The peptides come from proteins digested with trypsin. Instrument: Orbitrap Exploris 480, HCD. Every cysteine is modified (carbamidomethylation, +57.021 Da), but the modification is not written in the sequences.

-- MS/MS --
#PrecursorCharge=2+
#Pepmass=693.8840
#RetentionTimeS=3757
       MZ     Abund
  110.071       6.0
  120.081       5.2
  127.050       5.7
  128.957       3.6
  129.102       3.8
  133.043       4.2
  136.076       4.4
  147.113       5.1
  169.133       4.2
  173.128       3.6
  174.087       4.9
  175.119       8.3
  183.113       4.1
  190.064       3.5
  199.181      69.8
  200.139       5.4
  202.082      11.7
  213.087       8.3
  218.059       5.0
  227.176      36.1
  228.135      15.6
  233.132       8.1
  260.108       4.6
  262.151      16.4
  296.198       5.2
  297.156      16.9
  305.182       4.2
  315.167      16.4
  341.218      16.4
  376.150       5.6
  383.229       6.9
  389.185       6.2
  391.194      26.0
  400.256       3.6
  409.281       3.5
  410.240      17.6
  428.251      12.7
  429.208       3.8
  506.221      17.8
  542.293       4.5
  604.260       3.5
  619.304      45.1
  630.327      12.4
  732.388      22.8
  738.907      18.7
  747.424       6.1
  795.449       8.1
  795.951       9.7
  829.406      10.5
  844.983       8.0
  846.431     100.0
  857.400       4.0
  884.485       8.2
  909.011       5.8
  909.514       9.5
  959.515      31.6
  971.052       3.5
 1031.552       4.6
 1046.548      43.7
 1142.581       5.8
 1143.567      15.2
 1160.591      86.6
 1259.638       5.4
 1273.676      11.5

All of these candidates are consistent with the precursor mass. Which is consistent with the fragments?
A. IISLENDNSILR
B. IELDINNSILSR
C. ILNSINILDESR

ILNSINILDESR (C).

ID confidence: 99%
Fragment assignments:
  174.087 int. NS-CO
  175.119 y1
  199.181 a2
  200.139 int. LN-CO
  202.082 int. NS
  227.176 b2
  228.135 int. LN
  262.151 y2
  297.156 int. LNS-H2O
  315.167 int. LNS
  341.218 b3
  391.194 y3
  400.256 a4
  410.240 b4-H2O
  428.251 b4
  429.208 int. NSIN
  506.221 y4
  619.304 y5
  732.388 y6
  829.406 y7-NH3
  846.431 y7
  959.515 y8
  1046.548 y9
  1142.581 y10-H2O
  1143.567 y10-NH3
  1160.591 y10
  1273.676 y11
Probable co-eluting peptide: CGPDYIDPMFHTEVIGTK (3+), giving y1 147.113, b2 218.059, y3 305.182, y7 747.424, y8 884.485, y9 1031.552, y11 1259.638